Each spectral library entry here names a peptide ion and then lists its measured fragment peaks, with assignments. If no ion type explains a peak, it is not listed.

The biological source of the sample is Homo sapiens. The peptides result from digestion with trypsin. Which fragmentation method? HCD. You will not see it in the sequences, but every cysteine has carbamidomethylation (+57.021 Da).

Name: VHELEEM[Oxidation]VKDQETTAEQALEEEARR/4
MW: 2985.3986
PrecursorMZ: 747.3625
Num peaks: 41
110.073 16 H immonium
175.121 7 y1
209.142 18 a2
215.141 5 internal EL-CO
237.137 92 b2
243.136 4 internal EL
267.111 8 internal HE
330.678 5 y5++
366.181 37 b3
479.266 6 b4
551.292 6 y9++
608.310 6 b5
651.330 5 y11++
668.666 12 y17+++
701.691 4 y18+++
701.855 9 y12++
702.355 11 y12++ isotope
722.597 67 y24++++
722.848 100 y24++++ isotope
723.098 81 y24++++ 2nd isotope
731.364 24 precursor-CH4SO++++
731.615 32 precursor-CH4SO++++ isotope
731.865 24 precursor-CH4SO++++ 2nd isotope
737.356 7 b6
742.861 11 precursor-H2O++++
743.112 17 precursor-NH3++++
743.362 16 precursor-NH3++++ isotope
750.701 6 y19+++
752.380 24 y13++
793.717 10 y20+++
816.901 20 y14++
836.729 14 y21+++
872.422 11 y15-NH3++
874.426 30 y22+++
880.932 25 y15++
884.391 11 b7
917.442 81 y23+++
938.447 55 y16++
983.458 6 b8
1002.496 25 y17++
1052.031 10 y18++
Estimated confidence: 99%

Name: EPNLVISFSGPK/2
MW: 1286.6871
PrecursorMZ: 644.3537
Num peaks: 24
120.081 18 F immonium
129.103 28 y1-H2O
130.087 15 y1-NH3
147.113 21 y1
155.081 8 internal GP
173.129 11 internal IS-CO
183.113 8 internal IS-H2O
185.165 13 internal LV-CO
199.108 12 a2
200.140 20 internal NL-CO
201.124 12 internal IS
209.092 7 b2-H2O
213.159 6 internal LV
227.103 6 b2
228.135 11 internal NL
244.166 12 y2
301.186 16 y3
323.135 100 b3-H2O
388.221 14 y4
436.220 28 b4-H2O
535.285 14 y5
622.321 39 y6
735.405 69 y7
834.473 45 y8
Estimated confidence: 99%